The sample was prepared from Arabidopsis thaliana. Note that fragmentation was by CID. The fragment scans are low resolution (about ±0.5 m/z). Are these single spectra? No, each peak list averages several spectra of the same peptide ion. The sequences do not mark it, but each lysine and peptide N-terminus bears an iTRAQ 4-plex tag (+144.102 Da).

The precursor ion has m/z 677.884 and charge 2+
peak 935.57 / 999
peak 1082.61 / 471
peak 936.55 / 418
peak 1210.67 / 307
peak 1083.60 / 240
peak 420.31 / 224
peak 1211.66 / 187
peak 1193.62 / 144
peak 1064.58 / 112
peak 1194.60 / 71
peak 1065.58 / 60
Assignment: QFPTIGFEK - 99%
Matched intensity: 76%
Cleavages seen: 3 of 8
Interpreted peaks:
ion	m/z
y(2) or b(2)	420.31
y(7)	935.57
y(7) 13C	936.55
b(8)	1064.58
y(8)	1082.61
y(8) 13C	1083.60